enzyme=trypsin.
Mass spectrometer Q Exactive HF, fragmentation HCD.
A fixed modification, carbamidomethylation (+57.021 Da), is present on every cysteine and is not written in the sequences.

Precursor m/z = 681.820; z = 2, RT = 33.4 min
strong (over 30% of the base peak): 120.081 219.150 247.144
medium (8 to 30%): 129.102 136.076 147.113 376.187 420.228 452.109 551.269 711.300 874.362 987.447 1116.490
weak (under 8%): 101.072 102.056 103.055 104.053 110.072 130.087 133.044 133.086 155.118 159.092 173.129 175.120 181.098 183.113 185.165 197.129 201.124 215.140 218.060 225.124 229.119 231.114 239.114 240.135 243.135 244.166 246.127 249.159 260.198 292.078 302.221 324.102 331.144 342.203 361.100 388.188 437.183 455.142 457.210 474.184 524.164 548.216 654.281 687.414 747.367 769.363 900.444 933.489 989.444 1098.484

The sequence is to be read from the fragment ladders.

Precursor neutral mass is 1361.625 Da (m/z 681.820, charge state 2+).

Reading the y ions from the C-terminus, with water plus a proton (19.018) as the start:
y1 147.113: +128.095 = K
y2 260.198: +113.085 = L/I
y3 420.228: +160.030 = C(+57.02)
y4 551.269: +131.041 = M
y5 711.300: +160.031 = C(+57.02)
y6 874.362: +163.062 = Y
y7 987.447: +113.085 = L/I
y8 1116.490: +129.043 = E
From the end of the y ladder to the whole peptide (MH+): 246.14 = a gap consistent with F + V

b fragments, read from the N-terminus, starting with one proton (1.007):
b2 247.144: +246.137 = a gap consistent with F + V
b3 376.187: +129.043 = E

Partial sequence: <246.137>ELYCMCLK. Mass does not tell L from I, so L stands for either.

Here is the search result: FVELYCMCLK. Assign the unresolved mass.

Gap 246.137 -> FV (246.137)
The peptide's calculated mass is 1361.618 Da.

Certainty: 0.99
Peaks accounted for: 147.113 y1; 260.198 y2; 420.228 y3; 551.269 y4; 711.300 y5; 874.362 y6; 987.447 y7; 1116.490 y8; 247.144 b2; 376.187 b3; 129.102 y1-H2O; 130.087 y1-NH3; 1098.484 y8-H2O; 219.150 a2; 201.124 internal VE-CO; 215.140 internal EL-CO; 225.124 internal EL-H2O; 229.119 internal VE; 243.135 internal EL; 292.078 internal CM; 324.102 internal YC; 342.203 internal VEL; 437.183 internal LYC; 452.109 internal CMC; 455.142 internal YCM; 102.056 immonium E; 104.053 immonium M; 120.081 immonium F; 133.044 immonium C(cam); 136.076 immonium Y